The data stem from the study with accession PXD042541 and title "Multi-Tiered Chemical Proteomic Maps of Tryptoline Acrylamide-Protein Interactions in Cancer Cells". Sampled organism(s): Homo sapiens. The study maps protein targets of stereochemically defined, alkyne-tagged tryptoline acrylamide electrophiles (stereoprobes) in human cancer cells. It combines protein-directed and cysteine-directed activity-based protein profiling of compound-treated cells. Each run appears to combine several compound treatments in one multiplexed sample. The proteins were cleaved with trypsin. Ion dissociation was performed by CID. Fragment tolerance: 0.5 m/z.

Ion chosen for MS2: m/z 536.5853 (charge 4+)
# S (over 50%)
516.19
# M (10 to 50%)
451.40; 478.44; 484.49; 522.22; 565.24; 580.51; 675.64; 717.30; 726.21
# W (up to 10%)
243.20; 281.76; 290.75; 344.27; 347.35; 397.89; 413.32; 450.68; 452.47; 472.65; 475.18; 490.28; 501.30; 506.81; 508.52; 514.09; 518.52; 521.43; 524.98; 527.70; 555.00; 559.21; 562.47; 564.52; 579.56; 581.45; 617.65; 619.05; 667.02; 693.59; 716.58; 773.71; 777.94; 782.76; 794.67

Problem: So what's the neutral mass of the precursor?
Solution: Subtract 1.00728 from the m/z and multiply the result by 4: 2142.312 Da.

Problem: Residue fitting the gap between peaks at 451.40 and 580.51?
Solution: The residue matching the gap of 129.11 is glutamate (E), residue mass 129.04.

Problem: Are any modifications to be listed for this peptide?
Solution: Modified: yes (a TMTpro tag on the N-terminus, a TMTpro tag on K1 and a TMTpro tag on K10).

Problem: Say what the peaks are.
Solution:
y1	451.40
y2	580.51
y3	693.59
y3++	347.35
y4++	397.89
b5++	619.05
b7++	726.21
b8++	782.76
y2-H2O	562.47
b7-H2O++	717.30
b8-H2O++	773.71
b6++ or y3-H2O	675.64
y1 iso1	452.47
y2 iso1	581.45

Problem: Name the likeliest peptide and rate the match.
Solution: (+304.21)-K(+304.21)IEEQLTLEK(+304.21) 0.99

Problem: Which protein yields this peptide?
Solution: Leukocyte elastase inhibitor (SERPINB1, P30740), residues 245 to 254.

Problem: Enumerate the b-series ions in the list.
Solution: b5, b7 and b8.

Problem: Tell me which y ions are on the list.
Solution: y1, y2, y3 and y4.